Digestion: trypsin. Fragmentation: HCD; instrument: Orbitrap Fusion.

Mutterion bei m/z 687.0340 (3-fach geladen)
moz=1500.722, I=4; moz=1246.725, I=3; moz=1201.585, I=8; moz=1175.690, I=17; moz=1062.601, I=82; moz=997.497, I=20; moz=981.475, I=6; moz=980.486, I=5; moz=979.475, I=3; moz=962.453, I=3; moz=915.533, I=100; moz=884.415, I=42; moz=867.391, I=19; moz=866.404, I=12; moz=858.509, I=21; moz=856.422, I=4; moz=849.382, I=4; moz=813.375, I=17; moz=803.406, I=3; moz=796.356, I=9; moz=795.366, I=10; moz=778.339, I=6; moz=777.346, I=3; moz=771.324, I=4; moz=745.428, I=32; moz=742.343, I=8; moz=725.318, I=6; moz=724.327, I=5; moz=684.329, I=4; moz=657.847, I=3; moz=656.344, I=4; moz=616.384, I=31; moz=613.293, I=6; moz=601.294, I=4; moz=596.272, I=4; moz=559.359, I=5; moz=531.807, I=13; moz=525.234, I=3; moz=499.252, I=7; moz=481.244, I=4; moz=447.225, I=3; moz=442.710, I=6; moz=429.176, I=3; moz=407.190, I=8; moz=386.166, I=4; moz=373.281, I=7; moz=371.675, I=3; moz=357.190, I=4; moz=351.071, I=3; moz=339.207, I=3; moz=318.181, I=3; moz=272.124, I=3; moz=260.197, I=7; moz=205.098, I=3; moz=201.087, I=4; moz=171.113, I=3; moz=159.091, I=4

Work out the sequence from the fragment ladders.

Converting the precursor at m/z 687.0340 (3+) to neutral mass gives 2058.080 Da.

Starting from water plus a proton (19.018), the y series reads from the C-terminus:
y2 260.197: +241.179 = maybe K + L/I; order not shown
y3 373.281: +113.084 = L/I
y4 559.359: +186.078 = W
y5 616.384: +57.025 = G
y6 745.428: +129.044 = E
y7 858.509: +113.081 = L/I
y8 915.533: +57.024 = G
y9 1062.601: +147.068 = F
y10 1175.690: +113.089 = L/I
y11 1246.725: +71.035 = A
Remainder from the last y ion to MH+: 812.36 = a gap, not read here

The b ions, taken from the N-terminus, build up from a proton (1.007):
b2 201.087: +200.080 = maybe A + E; order not shown
b3 272.124: +71.037 = A
b5 499.252: +227.128 = maybe A + R, or L/I + N, or Q + V; order not shown
b? 613.293: +114.041 = possibly N, or G + G
b? 742.343: +129.050 = E
b? 813.375: +71.032 = A
b? 884.415: +71.040 = A
b? 997.497: +113.082 = L/I
b? 1201.585: +204.088 = maybe F + G; order not shown
b? 1500.722: +299.137 = a gap, not read here

Sequence with mass gaps: (200.080 Da)A(227.128 Da)(114.041 Da)EAALFGLEGWL(241.179 Da). Mass does not tell L from I, so L stands for either.

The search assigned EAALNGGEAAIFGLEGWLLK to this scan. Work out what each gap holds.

Gap 200.080 -> EA (200.080)
Gap 227.128 -> LN (227.127)
Gap 114.041 -> GG (114.043)
Gap 241.179 -> LK (241.179)
Its calculated mass is 2058.079 Da, and the precursor gives 2058.080.

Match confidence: 99%
Marked peaks: 159.09 (imm. W), 171.11 (internal-GL), 201.09 (b2+), 205.10 (internal-FG), 260.20 (y2+), 272.12 (b3+), 318.18 (internal-IFG), 357.19 (internal-GWL), 373.28 (y3+), 447.23 (internal-FGLE), 481.24 (b5-H2O+), 499.25 (b5+), 531.81 (y9++), 559.36 (y4+), 596.27 (b7-NH3+), 613.29 (b7+), 616.38 (y5+), 724.33 (b8-H2O+), 725.32 (b8-NH3+), 742.34 (b8+), 745.43 (y6+), 795.37 (b9-H2O+), 796.36 (b9-NH3+), 813.38 (b9+), 856.42 (a10+), 858.51 (y7+), 866.40 (b10-H2O+), 867.39 (b10-NH3+), 884.42 (b10+), 915.53 (y8+), 979.48 (b11-H2O+), 980.49 (b11-NH3+), 997.50 (b11+), 1062.60 (y9+), 1175.69 (y10+), 1201.59 (b13+), 1246.73 (y11+), 1500.72 (b16+)